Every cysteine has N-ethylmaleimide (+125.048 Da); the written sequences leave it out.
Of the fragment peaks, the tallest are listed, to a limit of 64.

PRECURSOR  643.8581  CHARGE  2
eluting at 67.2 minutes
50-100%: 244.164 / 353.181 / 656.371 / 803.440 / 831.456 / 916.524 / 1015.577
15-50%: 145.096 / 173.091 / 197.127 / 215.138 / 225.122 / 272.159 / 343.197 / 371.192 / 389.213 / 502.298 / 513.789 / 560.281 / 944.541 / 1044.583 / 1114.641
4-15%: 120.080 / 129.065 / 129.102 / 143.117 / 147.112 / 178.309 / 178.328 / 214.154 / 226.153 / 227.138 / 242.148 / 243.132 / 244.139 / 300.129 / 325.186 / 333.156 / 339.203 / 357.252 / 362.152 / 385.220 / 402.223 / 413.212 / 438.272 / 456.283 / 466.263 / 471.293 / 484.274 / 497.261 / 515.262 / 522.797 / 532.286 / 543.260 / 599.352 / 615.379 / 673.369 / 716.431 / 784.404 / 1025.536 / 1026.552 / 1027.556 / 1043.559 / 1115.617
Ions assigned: 147.11 = y1 | 244.16 = y2 | 357.25 = y3 | 471.29 = y4 | 599.35 = y5 | 656.37 = y6 | 803.44 = y7 | 402.22 = y7^2 | 916.52 = y8 | 1044.58 = y9 | 522.80 = y9^2 | 243.13 = b2 | 371.19 = b3 | 484.27 = b4 | 1043.56 = b9 | 129.10 = y1-H2O | 226.15 = y2-H2O | 227.14 = y2-NH3 | 1027.56 = y9-NH3 | 225.12 = b2-H2O | 353.18 = b3-H2O | 466.26 = b4-H2O | 1025.54 = b9-H2O | 215.14 = a2 | 343.20 = a3 | 456.28 = a4 | 214.15 = int(IQ-CO) | 242.15 = int(IQ) | 300.13 = int(GQN) | 325.19 = int(NIP) | 333.16 = int(FGQ) | 413.21 = int(GQNI) | 502.30 = int(IQIF) | 120.08 = immonium F
Leading candidate: EIQIFGQNIPK (firm)
Calculated monoisotopic mass: 1285.7030 Da
Precursor mass error: -1.1 ppm
Explained intensity: 58%
Bonds covered: 9 of 10
Measured neutral mass: 1285.702 Da
Residues whose order the peaks leave open: E1-I2

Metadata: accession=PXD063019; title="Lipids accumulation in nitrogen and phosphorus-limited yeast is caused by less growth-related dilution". The study covers Yarrowia lipolytica and Rhodotorula toruloides. The proteins were cleaved with trypsin. Fragmented using HCD.